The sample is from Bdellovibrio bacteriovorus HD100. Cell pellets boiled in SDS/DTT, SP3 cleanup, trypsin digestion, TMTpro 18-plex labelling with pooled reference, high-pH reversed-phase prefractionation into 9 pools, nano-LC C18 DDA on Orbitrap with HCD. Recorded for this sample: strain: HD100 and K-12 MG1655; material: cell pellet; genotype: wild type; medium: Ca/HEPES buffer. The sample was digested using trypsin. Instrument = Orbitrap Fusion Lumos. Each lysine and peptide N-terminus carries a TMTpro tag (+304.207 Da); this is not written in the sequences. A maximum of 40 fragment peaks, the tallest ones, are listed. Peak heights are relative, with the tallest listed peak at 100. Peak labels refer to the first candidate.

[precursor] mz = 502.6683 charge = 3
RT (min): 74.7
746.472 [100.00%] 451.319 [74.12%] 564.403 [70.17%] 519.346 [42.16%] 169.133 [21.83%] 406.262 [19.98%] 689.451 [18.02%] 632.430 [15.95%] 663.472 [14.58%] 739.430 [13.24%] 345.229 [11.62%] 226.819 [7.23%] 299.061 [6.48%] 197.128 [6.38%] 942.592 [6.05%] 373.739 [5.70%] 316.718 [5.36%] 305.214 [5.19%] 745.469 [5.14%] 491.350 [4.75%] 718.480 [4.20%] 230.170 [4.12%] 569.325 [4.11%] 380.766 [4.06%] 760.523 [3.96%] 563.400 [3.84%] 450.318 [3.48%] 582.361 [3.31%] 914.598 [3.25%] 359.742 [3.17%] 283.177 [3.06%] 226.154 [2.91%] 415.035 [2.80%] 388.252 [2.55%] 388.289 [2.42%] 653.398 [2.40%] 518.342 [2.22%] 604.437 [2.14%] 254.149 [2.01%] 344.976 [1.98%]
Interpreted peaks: {"b5": 746.472, "y1": 451.319, "y2": 564.403, "b2": 519.346, "int(PV-CO)": 169.133, "b1": 406.262, "b4": 689.451, "b3": 632.430, "y3": 663.472, "int(PV)": 197.128, "b7": 942.592, "intact tag": 305.214, "a2": 491.350, "a5": 718.480, "y4++": 380.766, "y4": 760.523, "a7": 914.598, "a3": 604.437, "int(GPV)": 254.149}
Suggested sequence: TILGGPVLK
ID confidence: 99%
Not ruled out: none in contention
PTMs: only the fixed ones; Elemental formula: C58[13C]14H126N12[15N]4O17; Intensity explained: 81%; Backbone bonds with an ion: 8 of 8; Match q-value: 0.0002; Order not shown by the fragments: none